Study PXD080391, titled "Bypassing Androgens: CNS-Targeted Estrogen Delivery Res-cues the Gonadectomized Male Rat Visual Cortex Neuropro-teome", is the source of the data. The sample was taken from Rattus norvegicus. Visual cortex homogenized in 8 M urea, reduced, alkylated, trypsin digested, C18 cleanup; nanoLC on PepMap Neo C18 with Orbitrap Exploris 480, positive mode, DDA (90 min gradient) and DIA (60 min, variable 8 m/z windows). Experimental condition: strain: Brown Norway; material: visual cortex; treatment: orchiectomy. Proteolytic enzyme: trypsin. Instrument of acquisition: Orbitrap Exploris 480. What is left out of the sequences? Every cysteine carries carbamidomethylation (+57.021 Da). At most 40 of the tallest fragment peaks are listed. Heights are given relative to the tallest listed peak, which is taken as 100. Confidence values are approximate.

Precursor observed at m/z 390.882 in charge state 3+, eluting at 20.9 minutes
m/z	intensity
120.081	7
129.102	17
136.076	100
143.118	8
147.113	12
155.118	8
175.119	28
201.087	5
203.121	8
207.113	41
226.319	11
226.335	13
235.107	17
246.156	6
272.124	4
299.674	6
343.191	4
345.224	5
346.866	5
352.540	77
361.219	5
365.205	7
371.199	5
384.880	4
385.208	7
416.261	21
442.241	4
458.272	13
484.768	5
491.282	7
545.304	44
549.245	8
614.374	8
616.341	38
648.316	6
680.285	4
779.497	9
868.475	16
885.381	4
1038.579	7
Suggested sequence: DGLRDRPSVR
Estimated confidence: 99%
Close rivals: -
Formula: C47H83N19O16 | Monoisotopic mass: 1169.6265 Da | Share of listed intensity explained: 30% | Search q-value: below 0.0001 | Order not shown by the fragments: G2-R4, S8-V9
Identified fragments:
ion	m/z
y1	175.119
y9³⁺	352.540
y3	361.219
y6²⁺	365.205
precursor-H2O³⁺	384.880
precursor-NH3³⁺	385.208
b4	442.241
y4	458.272
y8-NH3²⁺	491.282
y5	614.374
y7-NH3	868.475
y9-NH3	1038.579
Apparently also in the isolation window: YAEAVAR, 2+, precursor 390.21. Ions: b2 235.107, y2 246.156, y3 345.224, y4 416.261, y5 545.304, y6 616.341